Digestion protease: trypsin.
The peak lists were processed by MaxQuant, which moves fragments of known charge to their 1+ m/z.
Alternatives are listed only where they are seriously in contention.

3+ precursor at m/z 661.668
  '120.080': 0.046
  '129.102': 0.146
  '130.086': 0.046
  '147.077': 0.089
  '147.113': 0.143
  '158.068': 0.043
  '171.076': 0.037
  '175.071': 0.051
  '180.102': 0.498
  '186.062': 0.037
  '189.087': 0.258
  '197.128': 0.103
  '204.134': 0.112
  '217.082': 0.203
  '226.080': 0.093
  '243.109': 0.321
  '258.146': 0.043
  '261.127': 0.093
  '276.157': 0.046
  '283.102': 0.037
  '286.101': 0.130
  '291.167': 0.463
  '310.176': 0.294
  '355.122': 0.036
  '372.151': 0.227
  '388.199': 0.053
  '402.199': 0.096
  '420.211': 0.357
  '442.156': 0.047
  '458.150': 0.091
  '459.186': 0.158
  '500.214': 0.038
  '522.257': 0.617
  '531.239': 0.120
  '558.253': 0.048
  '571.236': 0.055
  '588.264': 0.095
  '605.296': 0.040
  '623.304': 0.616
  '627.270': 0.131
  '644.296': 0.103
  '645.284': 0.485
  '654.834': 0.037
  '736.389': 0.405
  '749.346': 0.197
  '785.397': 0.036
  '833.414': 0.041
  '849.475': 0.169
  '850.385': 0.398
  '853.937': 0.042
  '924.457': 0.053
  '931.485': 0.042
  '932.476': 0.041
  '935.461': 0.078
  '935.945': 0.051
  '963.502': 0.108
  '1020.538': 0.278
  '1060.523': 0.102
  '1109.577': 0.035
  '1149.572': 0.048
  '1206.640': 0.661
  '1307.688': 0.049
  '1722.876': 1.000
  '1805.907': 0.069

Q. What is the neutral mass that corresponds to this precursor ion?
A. Take the m/z, subtract 1.00728, multiply what remains by 3, and you get 1981.982 Da.

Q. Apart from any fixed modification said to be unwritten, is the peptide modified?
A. Yes, it carries oxidation on M2.

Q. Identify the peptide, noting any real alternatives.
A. IM[+15.9949]GPNFTPGKKEDLYEK
Chance of being right: 99%

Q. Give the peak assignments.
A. [(1722.876, "y15"), (1206.640, "y10"), (129.102, "y1-H2O"), (147.113, "y1"), (197.128, "b2-CH4SO"), (261.127, "b2"), (935.461, "y16(2+)"), (1805.907, "y16-CH4SO"), (924.457, "y7"), (1307.688, "y11"), (276.157, "y2"), (120.080, "imm F"), (130.086, "y1-NH3"), (258.146, "y2-H2O"), (833.414, "y14(2+)"), (1109.577, "y9")]